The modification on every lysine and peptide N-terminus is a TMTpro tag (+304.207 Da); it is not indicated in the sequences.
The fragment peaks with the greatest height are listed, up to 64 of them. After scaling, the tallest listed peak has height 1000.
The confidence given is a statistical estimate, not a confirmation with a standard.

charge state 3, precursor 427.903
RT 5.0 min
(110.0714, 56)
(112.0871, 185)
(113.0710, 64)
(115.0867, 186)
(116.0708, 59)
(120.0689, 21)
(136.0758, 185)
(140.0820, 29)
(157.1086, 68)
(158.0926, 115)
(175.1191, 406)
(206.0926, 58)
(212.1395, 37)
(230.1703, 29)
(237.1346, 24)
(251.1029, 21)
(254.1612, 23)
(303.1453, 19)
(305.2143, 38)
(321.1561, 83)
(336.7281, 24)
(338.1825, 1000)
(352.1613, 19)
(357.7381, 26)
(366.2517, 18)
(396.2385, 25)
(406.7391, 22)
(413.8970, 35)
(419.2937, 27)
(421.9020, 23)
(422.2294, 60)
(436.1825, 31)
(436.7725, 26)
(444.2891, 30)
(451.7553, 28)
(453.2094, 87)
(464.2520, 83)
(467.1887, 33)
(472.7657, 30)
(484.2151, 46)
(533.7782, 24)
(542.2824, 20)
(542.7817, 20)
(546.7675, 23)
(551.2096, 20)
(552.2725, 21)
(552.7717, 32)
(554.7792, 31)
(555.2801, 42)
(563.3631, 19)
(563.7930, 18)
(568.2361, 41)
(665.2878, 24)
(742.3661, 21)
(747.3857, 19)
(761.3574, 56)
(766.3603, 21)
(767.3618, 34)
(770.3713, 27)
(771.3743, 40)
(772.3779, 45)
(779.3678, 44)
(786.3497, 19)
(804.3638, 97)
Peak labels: 175.1191 (y1 +R), 338.1825 (y2 +Y), 453.2094 (y3 +D), 568.2361 (y4 +D), 357.7381 (b3^2 +RPR), 472.7657 (b5^2 +DD), 157.1086 (y1-H2O), 158.0926 (y1-NH3), 321.1561 (y2-NH3), 436.1825 (y3-NH3), 551.2096 (y4-NH3), 804.3638 (y6-NH3), 406.7391 (b4-NH3^2), 464.2520 (b5-NH3^2), 421.9020 (prec-H2O^3), 422.2294 (prec-NH3^3), 254.1612 (int(PR)), 484.2151 (int(PRDD)), 112.0871 (imm(R-NH3)), 136.0758 (imm(Y)), 305.2143 (cleaved tag)
Assignment: RPRDDYR (confidence 0.99)
Elemental formula: C48[13C]7H89N17[15N]2O16 | Calculated mass: 1280.6910 Da | Intensity explained: 65% | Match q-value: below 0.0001 | Protein: Serine/arginine-rich splicing factor 3 (SRSF3, P84103) | Position in protein: 99-105 | Protein's organism: Homo sapiens | Order not fixed by the main ion series: R1-R3

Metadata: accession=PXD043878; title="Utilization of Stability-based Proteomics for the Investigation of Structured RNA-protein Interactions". The sample was taken from Homo sapiens. Sample conditions: strain: LNCaP; material: nuclear lysate. The digest was prepared with trypsin. Acquisition details: instrument Orbitrap Exploris 480, fragmentation HCD.